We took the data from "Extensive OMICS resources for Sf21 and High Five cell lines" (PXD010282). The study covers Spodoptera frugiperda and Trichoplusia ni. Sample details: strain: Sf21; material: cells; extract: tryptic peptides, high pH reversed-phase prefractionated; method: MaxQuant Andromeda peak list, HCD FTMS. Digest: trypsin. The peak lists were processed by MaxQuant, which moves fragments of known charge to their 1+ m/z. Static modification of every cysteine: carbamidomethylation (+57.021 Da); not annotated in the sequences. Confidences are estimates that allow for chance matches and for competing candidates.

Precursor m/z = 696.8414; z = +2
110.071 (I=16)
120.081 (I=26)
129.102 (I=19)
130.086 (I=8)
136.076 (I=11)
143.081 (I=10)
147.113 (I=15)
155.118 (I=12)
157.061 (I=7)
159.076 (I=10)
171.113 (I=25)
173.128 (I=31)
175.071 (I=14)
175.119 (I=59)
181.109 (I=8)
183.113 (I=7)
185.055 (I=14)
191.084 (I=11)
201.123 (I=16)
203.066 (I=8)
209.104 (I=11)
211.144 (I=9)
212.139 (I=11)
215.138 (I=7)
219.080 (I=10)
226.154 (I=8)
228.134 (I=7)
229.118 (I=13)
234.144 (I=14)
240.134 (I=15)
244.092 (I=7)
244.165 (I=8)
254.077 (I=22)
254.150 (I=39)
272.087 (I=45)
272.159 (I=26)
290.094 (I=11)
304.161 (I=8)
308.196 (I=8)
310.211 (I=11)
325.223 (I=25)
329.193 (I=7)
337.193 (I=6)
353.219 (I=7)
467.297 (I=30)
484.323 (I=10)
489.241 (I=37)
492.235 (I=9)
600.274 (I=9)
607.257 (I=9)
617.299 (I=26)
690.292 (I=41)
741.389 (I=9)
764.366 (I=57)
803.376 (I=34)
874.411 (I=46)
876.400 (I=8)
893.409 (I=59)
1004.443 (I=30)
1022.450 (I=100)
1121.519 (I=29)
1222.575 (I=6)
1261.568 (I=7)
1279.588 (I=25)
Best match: IGTVEEFQGQER - high, 99%
Mods: none
Theoretical neutral mass: 1391.6681 Da
Precursor error: +0.1 ppm
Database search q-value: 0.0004
Stretches of unproven order: G9-Q10
What each peak is:
110.071 (I=16) <unknown>
120.081 (I=26) <immonium F>
129.102 (I=19) <unknown>
130.086 (I=8) <unknown>
136.076 (I=11) <unknown>
143.081 (I=10) <unknown>
147.113 (I=15) <unknown>
155.118 (I=12) <unknown>
157.061 (I=7) <unknown>
159.076 (I=10) <int GT>
171.113 (I=25) <b(2)>
173.128 (I=31) <int TV-CO>
175.071 (I=14) <unknown>
175.119 (I=59) <y(1)>
181.109 (I=8) <unknown>
183.113 (I=7) <int TV-H2O>
185.055 (I=14) <unknown>
191.084 (I=11) <unknown>
201.123 (I=16) <int TV>
203.066 (I=8) <unknown>
209.104 (I=11) <unknown>
211.144 (I=9) <unknown>
212.139 (I=11) <unknown>
215.138 (I=7) <unknown>
219.080 (I=10) <unknown>
226.154 (I=8) <unknown>
228.134 (I=7) <unknown>
229.118 (I=13) <int VE>
234.144 (I=14) <unknown>
240.134 (I=15) <unknown>
244.092 (I=7) <unknown>
244.165 (I=8) <a(3)>
254.077 (I=22) <unknown>
254.150 (I=39) <b(3)-H2O>
272.087 (I=45) <unknown>
272.159 (I=26) <b(3)>
290.094 (I=11) <unknown>
304.161 (I=8) <y(2)>
308.196 (I=8) <unknown>
310.211 (I=11) <unknown>
325.223 (I=25) <unknown>
329.193 (I=7) <unknown>
337.193 (I=6) <unknown>
353.219 (I=7) <b(4)-H2O>
467.297 (I=30) <unknown>
484.323 (I=10) <unknown>
489.241 (I=37) <y(4)>
492.235 (I=9) <unknown>
600.274 (I=9) <y(5)-NH3>
607.257 (I=9) <unknown>
617.299 (I=26) <y(5)>
690.292 (I=41) <unknown>
741.389 (I=9) <unknown>
764.366 (I=57) <y(6)>
803.376 (I=34) <unknown>
874.411 (I=46) <unknown>
876.400 (I=8) <unknown>
893.409 (I=59) <y(7)>
1004.443 (I=30) <y(8)-H2O>
1022.450 (I=100) <y(8)>
1121.519 (I=29) <y(9)>
1222.575 (I=6) <y(10)>
1261.568 (I=7) <y(11)-H2O>
1279.588 (I=25) <y(11)>